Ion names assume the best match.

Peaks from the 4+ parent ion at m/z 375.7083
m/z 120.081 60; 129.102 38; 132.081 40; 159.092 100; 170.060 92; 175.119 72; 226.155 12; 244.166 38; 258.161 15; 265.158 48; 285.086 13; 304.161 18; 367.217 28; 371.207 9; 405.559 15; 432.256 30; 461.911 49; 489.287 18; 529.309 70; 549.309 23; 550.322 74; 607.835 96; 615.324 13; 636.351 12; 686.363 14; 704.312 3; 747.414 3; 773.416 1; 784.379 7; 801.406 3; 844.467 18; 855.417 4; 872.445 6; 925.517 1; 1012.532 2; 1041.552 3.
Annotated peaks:
120.081 immonium F
159.092 immonium W
175.119 y1
226.155 internal PK
258.161 a2
265.158 y4 2+
304.161 y2
367.217 y9 3+
371.207 parent-H2O 4+
405.559 y10 3+
432.256 y3
529.309 y4
550.322 y9 2+
607.835 y10 2+
747.414 y6
844.467 y7
Proposed sequence: VWDVRPFAPKER
Probability: 99%
Modifications: none
Chemical formula: C70H106N20O17
Calculated monoisotopic mass: 1498.8045 Da
Taxon: Mus musculus

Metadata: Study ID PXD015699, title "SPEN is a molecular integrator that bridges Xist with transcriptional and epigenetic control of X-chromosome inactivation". The sample comes from Mus musculus. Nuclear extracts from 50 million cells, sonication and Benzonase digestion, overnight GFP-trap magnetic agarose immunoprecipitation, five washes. Sample conditions: material: nuclear extract; extract: GFP-trap immunoprecipitate. The protease here was trypsin. Fragmentation was carried out by HCD, with Q Exactive HF-X as the instrument.